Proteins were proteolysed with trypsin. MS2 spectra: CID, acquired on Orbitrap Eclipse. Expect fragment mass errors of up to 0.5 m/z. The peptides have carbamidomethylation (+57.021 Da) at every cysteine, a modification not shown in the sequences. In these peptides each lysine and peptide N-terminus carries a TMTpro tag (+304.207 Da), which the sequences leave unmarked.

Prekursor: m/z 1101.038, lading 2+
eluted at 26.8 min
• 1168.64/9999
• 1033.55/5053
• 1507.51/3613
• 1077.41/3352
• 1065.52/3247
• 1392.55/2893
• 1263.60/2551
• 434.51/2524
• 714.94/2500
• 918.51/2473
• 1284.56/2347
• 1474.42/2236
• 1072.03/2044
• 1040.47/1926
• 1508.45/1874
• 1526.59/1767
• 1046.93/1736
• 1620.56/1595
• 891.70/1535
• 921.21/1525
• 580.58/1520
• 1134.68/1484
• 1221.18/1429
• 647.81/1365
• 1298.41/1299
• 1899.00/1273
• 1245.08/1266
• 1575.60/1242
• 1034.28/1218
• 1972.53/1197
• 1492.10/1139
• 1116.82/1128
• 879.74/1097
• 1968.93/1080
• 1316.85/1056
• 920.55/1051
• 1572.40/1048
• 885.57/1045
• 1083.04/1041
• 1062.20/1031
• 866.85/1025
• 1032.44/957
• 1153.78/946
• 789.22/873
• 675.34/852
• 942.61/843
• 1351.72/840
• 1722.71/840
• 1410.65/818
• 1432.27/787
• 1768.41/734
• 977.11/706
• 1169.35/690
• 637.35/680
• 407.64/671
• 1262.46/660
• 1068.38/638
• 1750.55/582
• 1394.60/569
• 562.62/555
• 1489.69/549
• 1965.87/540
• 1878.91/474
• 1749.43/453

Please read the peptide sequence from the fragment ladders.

Precursor: m/z 1101.038; charge: 2+; neutral mass: 2200.061 Da.

Reading from the C-terminal end, the y series starts at water plus a proton (19.018):
y2 580.58: +561.56 = a gap (could be E + K(+304.21), in either order)
y3 637.35: +56.77 = G
y 1168.64: +531.29 = a gap (could be K(+304.21) + V, in either order)
y 1526.59: +357.95 = an unread stretch
Between the last y ion and the whole peptide (MH+): 674.48 = an unread stretch

Reading the b ions from the N-terminus, with a proton (1.007) as the start:
b 675.34: +674.33 = an unread stretch
b 918.51: +243.17 = a gap (could be D + Q, or E + N, or G + W, or R + S, in either order)
b 1033.55: +115.04 = D
b 1134.68: +101.13 = T
b 1263.60: +128.92 = E
b 1392.55: +128.95 = E
b 1507.51: +114.96 = D
b 1750.55: +243.04 = a gap (could be D + Q, or E + N, or G + W, or R + S, in either order)
Final b -> MH+ less water: 432.51 = K(+304.21)

From b 1507.51, y 637.35 and the neutral mass: 57.22 = G
From b 1750.55, y 580.58 and the neutral mass: 129.05 = E

Putting the steps together: (674.33 Da)(243.17 Da)DTEEDGGEK. This is not a full sequence.

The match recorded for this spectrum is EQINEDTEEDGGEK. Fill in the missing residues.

674.33: [TMTpro]-EQI, 674.392 by calculation
243.17: NE, 243.086 by calculation
Total: 2200.063 Da calculated, 2200.061 Da from the precursor.

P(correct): 99%
Ion assignments: b1+ or y1-NH3+ (434.51) | y2+ (580.58) | y3+ (637.35) | b3+ (675.34) | b5+ (918.51) | y6-H2O+ (920.55) | b6+ (1033.55) | b7+ (1134.68) | y8+ (1168.64) | b8+ (1263.60) | b9+ (1392.55) | y10-H2O+ (1394.60) | b10-H2O+ (1489.69) | b10+ (1507.51) | b10+ isotope (1508.45) | y11+ (1526.59) | b13+ (1750.55)